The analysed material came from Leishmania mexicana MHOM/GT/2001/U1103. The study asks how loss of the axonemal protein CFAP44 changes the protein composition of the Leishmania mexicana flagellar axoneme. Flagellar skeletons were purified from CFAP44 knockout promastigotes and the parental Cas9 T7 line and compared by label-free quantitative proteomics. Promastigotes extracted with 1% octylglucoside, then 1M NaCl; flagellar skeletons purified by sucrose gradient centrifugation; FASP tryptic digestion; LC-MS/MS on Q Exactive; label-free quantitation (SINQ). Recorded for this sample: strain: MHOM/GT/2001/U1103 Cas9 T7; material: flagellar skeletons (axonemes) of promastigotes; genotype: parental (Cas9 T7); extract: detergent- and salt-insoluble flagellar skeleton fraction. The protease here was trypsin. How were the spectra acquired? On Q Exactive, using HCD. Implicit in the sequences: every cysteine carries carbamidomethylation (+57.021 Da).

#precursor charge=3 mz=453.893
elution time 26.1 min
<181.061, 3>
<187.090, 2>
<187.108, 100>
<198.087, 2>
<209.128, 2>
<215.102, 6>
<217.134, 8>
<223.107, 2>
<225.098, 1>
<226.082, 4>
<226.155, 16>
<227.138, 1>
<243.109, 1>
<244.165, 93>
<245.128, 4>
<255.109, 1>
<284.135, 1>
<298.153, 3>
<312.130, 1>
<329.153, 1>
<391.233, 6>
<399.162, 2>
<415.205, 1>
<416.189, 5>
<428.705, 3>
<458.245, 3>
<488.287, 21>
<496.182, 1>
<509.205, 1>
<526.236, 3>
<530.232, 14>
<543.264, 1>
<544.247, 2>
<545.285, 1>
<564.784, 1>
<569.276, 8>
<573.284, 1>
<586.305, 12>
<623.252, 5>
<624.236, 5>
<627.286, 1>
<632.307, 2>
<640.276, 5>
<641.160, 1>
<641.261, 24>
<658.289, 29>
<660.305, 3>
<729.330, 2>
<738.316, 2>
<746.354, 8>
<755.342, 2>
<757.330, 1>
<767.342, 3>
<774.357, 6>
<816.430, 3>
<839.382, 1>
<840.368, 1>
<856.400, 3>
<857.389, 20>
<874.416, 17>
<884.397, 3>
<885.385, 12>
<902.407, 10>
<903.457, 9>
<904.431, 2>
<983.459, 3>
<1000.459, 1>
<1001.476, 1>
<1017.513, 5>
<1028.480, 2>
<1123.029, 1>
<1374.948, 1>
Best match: DVQNSGRDPFPK
Est. probability: 0.99
Cleavages seen: 7 of 11; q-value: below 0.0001; Source protein: DM10 domain-containing protein (LMXM_27_0870, E9AYY9); Location: 291-302; Observed mass: 1358.657 Da; Order not fixed by the main ion series: D1-V2, G6-D8, P11-K12
Peak identities: 244.165 y2 +PK, 391.233 y3 +F, 488.287 y4 +P, 816.430 y7 +GRD, 903.457 y8 +S, 1017.513 y9 +N, 573.284 y10^2+ +Q, 215.102 b2 +DV, 226.155 y2-H2O, 227.138 y2-NH3, 564.784 y10-NH3^2+, 526.236 b5-H2O, 187.108 a2, 217.134 int(PF-CO), 243.109 int(QN), 245.128 int(PF), 329.153 int(GRD), 415.205 int(NSGR), 416.189 int(SGRD)